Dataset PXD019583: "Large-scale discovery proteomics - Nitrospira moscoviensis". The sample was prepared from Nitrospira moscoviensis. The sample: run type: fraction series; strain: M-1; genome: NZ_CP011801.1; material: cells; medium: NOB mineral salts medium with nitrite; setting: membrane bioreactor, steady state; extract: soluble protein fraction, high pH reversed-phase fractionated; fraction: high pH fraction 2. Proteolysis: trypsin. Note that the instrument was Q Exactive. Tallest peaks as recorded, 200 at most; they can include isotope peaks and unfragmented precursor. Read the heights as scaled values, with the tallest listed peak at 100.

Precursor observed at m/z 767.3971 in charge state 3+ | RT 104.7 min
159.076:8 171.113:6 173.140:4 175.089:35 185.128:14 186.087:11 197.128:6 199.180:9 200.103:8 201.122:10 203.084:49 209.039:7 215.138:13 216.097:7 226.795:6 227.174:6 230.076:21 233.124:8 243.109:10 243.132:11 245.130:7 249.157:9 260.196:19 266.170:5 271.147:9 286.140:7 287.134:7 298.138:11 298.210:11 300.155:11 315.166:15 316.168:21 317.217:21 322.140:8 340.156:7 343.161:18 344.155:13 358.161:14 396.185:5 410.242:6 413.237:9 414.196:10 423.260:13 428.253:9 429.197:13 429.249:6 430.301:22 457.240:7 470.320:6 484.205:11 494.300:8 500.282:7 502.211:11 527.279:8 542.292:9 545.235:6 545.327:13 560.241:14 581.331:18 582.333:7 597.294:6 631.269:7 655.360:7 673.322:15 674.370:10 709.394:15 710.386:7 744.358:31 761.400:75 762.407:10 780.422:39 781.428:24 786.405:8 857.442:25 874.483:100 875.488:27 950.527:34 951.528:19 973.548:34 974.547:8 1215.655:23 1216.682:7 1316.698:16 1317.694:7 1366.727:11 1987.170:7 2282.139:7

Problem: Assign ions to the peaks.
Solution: 260.196: y(2); 423.260: y(3); 494.300: y(4); 581.331: y(5); 709.394: y(6); 780.422: y(7); 950.527: y(9); 1366.727: y(13); 230.076: b(3); 343.161: b(4); 527.279: b(6); 315.166: a(4); 761.400: p-H2O^3+; 286.140: int(GDL); 287.134: int(AQS); 298.210: int(LLA); 300.155: int(ELG); 316.168: int(LAM); 322.140: int(SAY); 413.237: int(DLLA); 582.333: y(5) iso1; 781.428: y(7) iso1; 951.528: y(9) iso1

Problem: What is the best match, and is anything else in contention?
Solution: GGDLLAMLYSSELGIAQSAYLK
Probability correct: 98%

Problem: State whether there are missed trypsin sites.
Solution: None present.

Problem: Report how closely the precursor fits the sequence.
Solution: The theoretical value, m/z 767.3996, yields a relative error of -3.3 ppm.

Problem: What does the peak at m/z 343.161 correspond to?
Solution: At m/z 343.161: b(4), corresponding to the first 4 residues (GGDL), charge 1+.

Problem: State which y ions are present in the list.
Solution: y2, y3, y4, y5, y6, y7, y9 and y13.